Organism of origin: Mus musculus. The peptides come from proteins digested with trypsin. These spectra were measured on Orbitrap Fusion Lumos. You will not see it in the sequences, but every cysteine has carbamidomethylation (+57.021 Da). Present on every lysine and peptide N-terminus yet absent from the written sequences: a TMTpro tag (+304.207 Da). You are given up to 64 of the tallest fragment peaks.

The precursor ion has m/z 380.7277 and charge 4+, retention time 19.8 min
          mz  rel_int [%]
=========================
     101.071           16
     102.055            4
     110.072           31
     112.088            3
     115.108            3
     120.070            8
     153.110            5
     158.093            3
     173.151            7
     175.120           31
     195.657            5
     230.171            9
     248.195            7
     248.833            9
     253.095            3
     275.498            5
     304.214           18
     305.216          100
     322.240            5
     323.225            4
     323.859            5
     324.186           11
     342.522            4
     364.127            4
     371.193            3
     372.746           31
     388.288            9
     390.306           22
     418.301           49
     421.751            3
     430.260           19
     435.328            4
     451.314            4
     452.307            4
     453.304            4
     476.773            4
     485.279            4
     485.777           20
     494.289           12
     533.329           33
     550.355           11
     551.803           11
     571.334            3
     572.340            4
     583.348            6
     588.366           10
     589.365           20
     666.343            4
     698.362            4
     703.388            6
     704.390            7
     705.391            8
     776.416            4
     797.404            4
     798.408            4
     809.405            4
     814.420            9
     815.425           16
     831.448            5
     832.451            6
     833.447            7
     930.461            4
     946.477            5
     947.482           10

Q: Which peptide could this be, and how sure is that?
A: LDQDHKR
Posterior probability: 99%
Other contenders: none

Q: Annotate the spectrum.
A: y1 175.120, y2++ 304.214, y3++ 372.746, y3+++ 248.833, y4++ 430.260, y5++ 494.289, y6++ 551.803, b1 418.301, b2 533.329, b4 776.416, y1-NH3 158.093, y4-NH3++ 421.751, y5-H2O++ 485.279, y5-NH3++ 485.777, a1 390.306, DH internal 253.095, Imm-Q 101.071, Imm-H 110.072, Imm-R-NH3 112.088, cleaved tag 305.216

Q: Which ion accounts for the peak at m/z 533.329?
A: Identity of m/z 533.329: b2 - the first 2 residues (LD), charge 1+.

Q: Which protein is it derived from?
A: DnaJ homolog subfamily C member 3 (Dnajc3, Q91YW3), residues 251 to 257.

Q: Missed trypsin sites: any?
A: Uncut after K6; total 1.

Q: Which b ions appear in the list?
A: b1, b2 and b4.